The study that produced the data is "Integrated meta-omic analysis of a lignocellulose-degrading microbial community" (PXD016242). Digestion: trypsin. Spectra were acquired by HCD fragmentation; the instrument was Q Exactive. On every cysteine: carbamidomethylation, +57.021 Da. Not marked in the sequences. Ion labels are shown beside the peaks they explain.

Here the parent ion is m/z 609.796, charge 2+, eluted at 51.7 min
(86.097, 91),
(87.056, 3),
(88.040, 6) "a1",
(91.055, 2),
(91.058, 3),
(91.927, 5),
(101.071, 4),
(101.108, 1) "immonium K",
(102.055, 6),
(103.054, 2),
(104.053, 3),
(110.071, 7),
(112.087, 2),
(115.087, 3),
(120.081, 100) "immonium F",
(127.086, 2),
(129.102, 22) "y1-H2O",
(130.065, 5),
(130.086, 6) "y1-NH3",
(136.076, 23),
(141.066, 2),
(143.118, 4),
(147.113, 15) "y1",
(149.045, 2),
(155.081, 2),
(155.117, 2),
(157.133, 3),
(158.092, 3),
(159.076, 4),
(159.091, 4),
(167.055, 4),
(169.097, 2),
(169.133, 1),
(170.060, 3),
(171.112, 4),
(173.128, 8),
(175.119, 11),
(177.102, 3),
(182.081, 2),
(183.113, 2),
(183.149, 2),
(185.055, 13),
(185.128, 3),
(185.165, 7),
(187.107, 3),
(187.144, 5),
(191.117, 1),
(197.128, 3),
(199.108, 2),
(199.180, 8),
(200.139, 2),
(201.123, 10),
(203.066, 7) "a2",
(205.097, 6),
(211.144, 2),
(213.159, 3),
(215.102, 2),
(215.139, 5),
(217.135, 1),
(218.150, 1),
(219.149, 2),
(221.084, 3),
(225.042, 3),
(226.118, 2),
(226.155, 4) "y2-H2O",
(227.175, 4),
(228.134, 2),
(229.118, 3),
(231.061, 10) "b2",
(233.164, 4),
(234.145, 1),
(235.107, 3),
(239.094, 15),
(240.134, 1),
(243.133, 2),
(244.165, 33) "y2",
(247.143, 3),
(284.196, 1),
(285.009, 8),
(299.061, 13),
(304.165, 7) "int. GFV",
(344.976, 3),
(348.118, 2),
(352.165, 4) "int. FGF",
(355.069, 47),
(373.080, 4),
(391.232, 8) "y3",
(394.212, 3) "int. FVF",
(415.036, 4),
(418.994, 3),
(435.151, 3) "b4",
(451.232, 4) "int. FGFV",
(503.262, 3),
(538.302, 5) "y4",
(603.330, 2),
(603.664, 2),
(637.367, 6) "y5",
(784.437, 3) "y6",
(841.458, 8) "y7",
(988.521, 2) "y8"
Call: DDFGFVFFPK
Match confidence: very high
Modified residues: none
Elemental formula: C62H79N11O15
Calculated mass: 1217.5757 Da
Explained intensity: 36%
Protein: Extracellular solute-binding protein family 1 (Cthe_1046, A3DE99)
Residues: 315-324
Taxon: Acetivibrio thermocellus
Observed mass: 1217.577 Da